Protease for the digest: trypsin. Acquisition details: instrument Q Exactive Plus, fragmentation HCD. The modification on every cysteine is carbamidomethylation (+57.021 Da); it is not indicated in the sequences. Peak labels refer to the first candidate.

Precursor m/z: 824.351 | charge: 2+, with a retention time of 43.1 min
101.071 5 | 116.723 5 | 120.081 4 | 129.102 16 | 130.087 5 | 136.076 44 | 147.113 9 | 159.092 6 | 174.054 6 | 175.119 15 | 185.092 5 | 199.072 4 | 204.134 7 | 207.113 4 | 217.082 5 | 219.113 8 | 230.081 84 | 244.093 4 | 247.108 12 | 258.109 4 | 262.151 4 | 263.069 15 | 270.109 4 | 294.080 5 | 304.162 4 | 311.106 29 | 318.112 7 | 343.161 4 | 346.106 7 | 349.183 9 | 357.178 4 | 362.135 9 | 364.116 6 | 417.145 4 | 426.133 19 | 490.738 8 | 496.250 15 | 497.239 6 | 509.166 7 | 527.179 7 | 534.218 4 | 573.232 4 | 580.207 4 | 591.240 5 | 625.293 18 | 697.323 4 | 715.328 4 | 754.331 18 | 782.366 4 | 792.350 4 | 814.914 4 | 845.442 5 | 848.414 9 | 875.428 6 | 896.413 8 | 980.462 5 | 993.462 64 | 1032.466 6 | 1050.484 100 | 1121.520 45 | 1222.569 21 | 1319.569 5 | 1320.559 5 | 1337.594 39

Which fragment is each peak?
175.119 y1+; 262.151 y2+; 349.183 y3+; 496.250 y4+; 625.293 y5+; 754.331 y6+; 896.413 y8+; 993.462 y9+; 497.239 y9++; 1050.484 y10+; 1121.520 y11+; 1222.569 y12+; 1337.594 y13+; 311.106 b2+; 426.133 b3+; 527.179 b4+; 1032.466 y10-H2O+; 1320.559 y13-NH3+; 247.108 b2-CH4SO+; 362.135 b3-CH4SO+; 509.166 b4-H2O+; 534.218 b5-CH4SO+; 580.207 b5-H2O+; 591.240 b6-CH4SO+; 792.350 precursor-CH4SO++; 199.072 internal-DT-H2O; 217.082 internal-DT; 263.069 internal-M(+15.99)D; 346.106 internal-M(+15.99)DT-H2O; 364.116 internal-M(+15.99)DT; 120.081 immonium F; 136.076 immonium Y

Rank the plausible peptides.
  YM(+15.99)DTAGPAAEEFSSR	confident